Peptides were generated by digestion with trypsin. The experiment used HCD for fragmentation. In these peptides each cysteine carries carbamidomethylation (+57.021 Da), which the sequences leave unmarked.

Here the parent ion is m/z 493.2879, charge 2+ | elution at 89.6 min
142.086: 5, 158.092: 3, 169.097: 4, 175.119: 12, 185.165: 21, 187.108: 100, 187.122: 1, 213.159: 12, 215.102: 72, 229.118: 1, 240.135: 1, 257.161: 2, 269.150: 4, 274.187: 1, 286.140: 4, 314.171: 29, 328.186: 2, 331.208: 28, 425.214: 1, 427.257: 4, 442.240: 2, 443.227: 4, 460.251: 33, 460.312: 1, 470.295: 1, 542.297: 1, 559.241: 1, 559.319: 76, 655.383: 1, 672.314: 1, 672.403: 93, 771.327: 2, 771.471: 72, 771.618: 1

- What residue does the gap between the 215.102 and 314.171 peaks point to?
  The interval measures 99.069 and matches valine (V), residue mass 99.068.

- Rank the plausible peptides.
  - DVVLVEGVR	99%

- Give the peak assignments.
  158.092 → y1-NH3
175.119 → y1
185.165 → int. VL-CO
187.108 → a2
213.159 → int. VL
215.102 → b2
229.118 → int. VE
257.161 → y2-NH3
274.187 → y2
286.140 → int. VEG
314.171 → b3
331.208 → y3
427.257 → b4
442.240 → y4-H2O
443.227 → y4-NH3
460.251 → y4
542.297 → y5-NH3
559.319 → y5
655.383 → y6-NH3
672.403 → y6
771.471 → y7

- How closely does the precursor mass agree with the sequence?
  The calculated m/z comes out at 493.2875, for an error of +0.9 ppm.

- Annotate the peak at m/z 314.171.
  The ion observed at m/z 314.171 is b3. It represents the first 3 residues (DVV), charge 1+.

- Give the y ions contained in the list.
  y1, y2, y3, y4, y5, y6 and y7.

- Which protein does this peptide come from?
  Acetyl-CoA acyltransferase (AZI85_16320, A0A150WTS9, Bdellovibrio bacteriovorus), residues 6 to 14 (not unique: other genes encoding it, 3).